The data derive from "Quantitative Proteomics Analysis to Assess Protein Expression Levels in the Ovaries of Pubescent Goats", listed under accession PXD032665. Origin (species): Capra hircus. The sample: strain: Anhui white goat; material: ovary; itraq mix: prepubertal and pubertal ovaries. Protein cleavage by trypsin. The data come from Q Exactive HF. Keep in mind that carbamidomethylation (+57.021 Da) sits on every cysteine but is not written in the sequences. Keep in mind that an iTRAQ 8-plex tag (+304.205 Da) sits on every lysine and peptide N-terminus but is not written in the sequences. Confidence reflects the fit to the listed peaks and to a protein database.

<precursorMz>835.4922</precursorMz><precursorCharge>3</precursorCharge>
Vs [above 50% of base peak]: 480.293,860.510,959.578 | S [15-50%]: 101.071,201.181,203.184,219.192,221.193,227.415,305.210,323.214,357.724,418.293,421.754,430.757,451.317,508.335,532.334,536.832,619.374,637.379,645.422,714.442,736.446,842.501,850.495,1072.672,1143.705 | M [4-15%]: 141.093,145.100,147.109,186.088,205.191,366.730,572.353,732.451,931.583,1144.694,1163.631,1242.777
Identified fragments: 451.32 is y(1) +K, 508.34 is y(2) +G, 637.38 is y(3) +E, 736.45 is y(4) +V, 850.50 is y(5) +N, 1163.63 is y(8) +GQQ, 418.29 is b(1) +I, 532.33 is b(2) +N, 645.42 is b(3) +I, 732.45 is b(4) +S, 860.51 is b(5) +Q, 959.58 is b(6) +V, 1072.67 is b(7) +I, 1143.71 is b(8) +A, 1242.78 is b(9) +V, 619.37 is y(3)-H2O, 714.44 is b(4)-H2O, 842.50 is b(5)-H2O, 931.58 is a(6), 186.09 is GQ internal, 101.07 is immonium Q, 305.21 is tag ion
Suggested sequence: INISQVIAVVGQQNVEGK, 99%
PTMs: only the fixed ones | Calculated mass: 2503.4583 Da | Error: -1.4 ppm | Explained intensity: 66% | Bond coverage: 15 of 17 | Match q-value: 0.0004 | Precursor neutral mass: 2503.455 Da